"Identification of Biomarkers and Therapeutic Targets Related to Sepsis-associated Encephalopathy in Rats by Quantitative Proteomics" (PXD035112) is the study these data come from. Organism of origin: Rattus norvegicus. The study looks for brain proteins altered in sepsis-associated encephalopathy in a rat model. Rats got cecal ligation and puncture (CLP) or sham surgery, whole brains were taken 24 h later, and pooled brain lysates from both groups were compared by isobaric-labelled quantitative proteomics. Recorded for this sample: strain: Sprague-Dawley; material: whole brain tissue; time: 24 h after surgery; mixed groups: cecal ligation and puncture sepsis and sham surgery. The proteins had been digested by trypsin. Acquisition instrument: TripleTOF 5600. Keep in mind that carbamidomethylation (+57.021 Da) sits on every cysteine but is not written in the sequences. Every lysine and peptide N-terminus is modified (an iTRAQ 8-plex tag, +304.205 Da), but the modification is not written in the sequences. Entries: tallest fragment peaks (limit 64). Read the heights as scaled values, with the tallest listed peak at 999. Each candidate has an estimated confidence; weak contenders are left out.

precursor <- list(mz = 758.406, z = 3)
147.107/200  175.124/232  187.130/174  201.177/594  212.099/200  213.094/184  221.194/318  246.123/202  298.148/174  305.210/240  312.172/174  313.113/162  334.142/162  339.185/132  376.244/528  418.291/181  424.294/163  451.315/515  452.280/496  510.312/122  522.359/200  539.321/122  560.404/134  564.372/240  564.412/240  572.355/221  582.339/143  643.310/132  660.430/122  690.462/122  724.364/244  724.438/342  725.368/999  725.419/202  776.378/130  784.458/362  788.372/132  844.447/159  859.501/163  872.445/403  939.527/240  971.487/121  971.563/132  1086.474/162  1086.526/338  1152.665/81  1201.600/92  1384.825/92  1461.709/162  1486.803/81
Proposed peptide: FSADFVDFTSQCLK
Conf.: secure
Lower-ranked matches: nothing close
Elemental formula: C89[13C]14H157N23[15N]2O30S
Monoisotopic mass: 2272.1659 Da
Matched intensity: 36%
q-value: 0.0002
From protein: mitogen-activated protein kinase kinase (Map2k6, A0ABK0M3C5)
Location: 284-297
Observed mass: 2272.196 Da
Annotated peaks: 334.142 (ADF internal), 424.294 (a1), 451.315 (y1), 452.280 (b1), 539.321 (b2), 564.412 (y2), 724.438 (y3), 725.368 (b4), 844.447 (a5), 872.445 (b5), 939.527 (y5), 1086.526 (b7)